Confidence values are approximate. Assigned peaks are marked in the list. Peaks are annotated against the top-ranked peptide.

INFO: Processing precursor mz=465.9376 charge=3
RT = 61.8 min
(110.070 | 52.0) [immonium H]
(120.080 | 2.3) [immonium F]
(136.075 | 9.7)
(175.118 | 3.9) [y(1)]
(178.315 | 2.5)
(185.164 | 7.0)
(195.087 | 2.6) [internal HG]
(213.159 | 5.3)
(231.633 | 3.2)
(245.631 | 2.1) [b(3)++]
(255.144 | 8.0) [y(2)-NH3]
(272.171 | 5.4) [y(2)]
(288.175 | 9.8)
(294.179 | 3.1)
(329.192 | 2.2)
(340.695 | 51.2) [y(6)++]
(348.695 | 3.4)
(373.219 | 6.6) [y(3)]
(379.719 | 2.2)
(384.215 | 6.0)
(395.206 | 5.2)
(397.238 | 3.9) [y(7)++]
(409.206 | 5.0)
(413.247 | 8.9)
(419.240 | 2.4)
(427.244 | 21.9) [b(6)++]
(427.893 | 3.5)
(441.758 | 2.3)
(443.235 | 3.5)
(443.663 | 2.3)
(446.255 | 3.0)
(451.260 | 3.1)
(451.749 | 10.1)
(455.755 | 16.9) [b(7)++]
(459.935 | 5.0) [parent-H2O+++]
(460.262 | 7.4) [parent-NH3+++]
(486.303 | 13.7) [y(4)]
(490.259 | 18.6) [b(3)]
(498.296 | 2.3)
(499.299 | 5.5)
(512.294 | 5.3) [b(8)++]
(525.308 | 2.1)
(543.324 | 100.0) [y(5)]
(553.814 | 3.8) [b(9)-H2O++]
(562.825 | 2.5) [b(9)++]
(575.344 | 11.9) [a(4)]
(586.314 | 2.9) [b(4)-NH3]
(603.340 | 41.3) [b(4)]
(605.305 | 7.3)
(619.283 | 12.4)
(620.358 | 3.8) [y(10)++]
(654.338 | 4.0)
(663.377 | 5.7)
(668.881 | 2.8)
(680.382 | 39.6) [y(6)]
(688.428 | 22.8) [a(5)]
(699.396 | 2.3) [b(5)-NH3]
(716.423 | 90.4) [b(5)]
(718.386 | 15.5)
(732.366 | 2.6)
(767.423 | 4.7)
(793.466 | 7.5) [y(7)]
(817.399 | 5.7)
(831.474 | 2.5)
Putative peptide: RFWILHGLTPR
ID confidence: confident
Other candidates: none found
Modifications: none
Explained intensity: 76%
Bonds covered: 9 of 10
Order not shown by the fragments: F2-W3

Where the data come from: Organisms in this study: Yarrowia lipolytica and Rhodotorula toruloides. Sample conditions: strain: IFO0880; material: cells; method: label-free data-dependent acquisition, Orbitrap Fusion Lumos. The digest was prepared with trypsin. MS/MS fragmentation: HCD.